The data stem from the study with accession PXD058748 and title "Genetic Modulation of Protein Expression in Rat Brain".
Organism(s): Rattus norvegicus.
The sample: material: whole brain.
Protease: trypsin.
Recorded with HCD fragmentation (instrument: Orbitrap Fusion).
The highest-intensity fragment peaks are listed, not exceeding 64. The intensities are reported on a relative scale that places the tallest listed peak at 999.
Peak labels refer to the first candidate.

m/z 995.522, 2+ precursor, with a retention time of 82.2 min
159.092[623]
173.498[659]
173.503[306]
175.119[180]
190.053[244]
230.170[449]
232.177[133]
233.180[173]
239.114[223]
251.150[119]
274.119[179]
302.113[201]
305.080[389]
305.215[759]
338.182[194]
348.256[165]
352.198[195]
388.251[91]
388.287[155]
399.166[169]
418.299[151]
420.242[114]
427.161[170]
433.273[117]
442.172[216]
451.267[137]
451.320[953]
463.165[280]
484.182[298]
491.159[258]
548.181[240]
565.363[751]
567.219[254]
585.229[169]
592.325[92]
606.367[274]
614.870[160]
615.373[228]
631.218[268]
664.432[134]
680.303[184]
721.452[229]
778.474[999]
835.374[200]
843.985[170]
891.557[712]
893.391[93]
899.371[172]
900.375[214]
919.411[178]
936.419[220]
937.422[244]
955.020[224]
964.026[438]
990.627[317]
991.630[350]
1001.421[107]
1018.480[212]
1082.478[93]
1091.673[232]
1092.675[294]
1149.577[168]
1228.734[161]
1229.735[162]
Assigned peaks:
| m/z | ion |
|---|---|
| 451.320 | y1 |
| 565.363 | y2 |
| 664.432 | y3 |
| 721.452 | y4 |
| 778.474 | y5 |
| 891.557 | y6 |
| 990.627 | y7 |
| 1091.673 | y8 |
| 1228.734 | y9 |
| 614.870 | y9(2+) |
| 190.053 | b1 |
| 305.080 | b2 |
| 491.159 | b3 |
| 548.181 | b4 |
| 899.371 | b7 |
| 427.161 | b3-CH4SO |
| 484.182 | b4-CH4SO |
| 585.229 | b5-CH4SO |
| 631.218 | b5-H2O |
| 835.374 | b7-CH4SO |
| 936.419 | b8-CH4SO |
| 463.165 | a3 |
| 239.114 | HT internal |
| 251.150 | LH internal |
| 274.119 | DW-CO internal |
| 302.113 | DW internal |
| 338.182 | HTV internal |
| 352.198 | TLH internal |
| 451.267 | LHTV internal |
| 159.092 | W immonium |
| 305.215 | whole tag |
| 615.373 | y9(2+)+i |
| 937.422 | b8-CH4SO+i |
| 991.630 | y7+i |
| 1092.675 | y8+i |
| 1229.735 | y9+i |
Assignment: [Acetyl]-M[Oxidation]DWGTLHTVIGGVNK[TMTpro], confident, 99%
Chemical formula: C82[13C]7H141N21[15N]2O26S | Calculated mass: 1989.0314 Da | Backbone bonds with an ion: 13 of 14 | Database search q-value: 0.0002 | Organism: Rattus norvegicus | Precursor neutral mass: 1989.029 Da | Order taken from the database: T5-L6